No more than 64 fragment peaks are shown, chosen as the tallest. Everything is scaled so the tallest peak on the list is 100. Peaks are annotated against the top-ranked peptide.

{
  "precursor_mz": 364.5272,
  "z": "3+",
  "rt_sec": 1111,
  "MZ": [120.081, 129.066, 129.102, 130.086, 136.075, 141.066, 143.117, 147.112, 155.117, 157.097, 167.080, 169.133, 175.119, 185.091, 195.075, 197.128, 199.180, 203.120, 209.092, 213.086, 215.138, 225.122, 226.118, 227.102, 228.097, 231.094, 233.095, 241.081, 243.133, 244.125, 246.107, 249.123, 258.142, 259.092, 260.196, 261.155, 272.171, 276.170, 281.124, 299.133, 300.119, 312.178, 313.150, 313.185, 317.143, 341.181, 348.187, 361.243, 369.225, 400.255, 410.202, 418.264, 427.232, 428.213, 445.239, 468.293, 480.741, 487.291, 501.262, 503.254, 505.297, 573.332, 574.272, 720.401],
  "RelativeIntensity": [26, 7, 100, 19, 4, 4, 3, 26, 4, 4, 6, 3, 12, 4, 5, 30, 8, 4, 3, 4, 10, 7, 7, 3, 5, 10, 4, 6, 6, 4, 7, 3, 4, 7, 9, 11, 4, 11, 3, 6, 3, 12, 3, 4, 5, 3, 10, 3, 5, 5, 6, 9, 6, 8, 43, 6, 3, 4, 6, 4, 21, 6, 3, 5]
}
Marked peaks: 147.112 (y1 +K), 261.155 (y2 +N), 348.187 (y3 +S), 445.239 (y4 +P), 573.332 (y5 +K), 720.401 (y6 +F), 243.133 (b2 +IE), 129.102 (y1-H2O), 130.086 (y1-NH3), 244.125 (y2-NH3), 427.232 (y4-H2O), 428.213 (y4-NH3), 480.741 (y8-H2O²⁺), 225.122 (b2-H2O), 215.138 (a2), 281.124 (int. PSN-H2O), 299.133 (int. PSN), 313.185 (int. KPS), 120.081 (immonium F)
Assignment: IEEFKPSNK
Conf.: near certain
Runners-up: none found
PTMs: none | Mass error: -5.6 ppm | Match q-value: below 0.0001

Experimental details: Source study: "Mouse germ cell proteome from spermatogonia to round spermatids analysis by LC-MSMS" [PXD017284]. The sample was sourced from Mus musculus. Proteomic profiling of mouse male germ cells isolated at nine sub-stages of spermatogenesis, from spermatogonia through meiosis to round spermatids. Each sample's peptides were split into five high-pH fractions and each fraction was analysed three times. Conditions of this sample: material: male germ cells; fraction: fraction 1. Proteins were cut into peptides with trypsin. MS instrument: Q Exactive HF | fragmentation: HCD.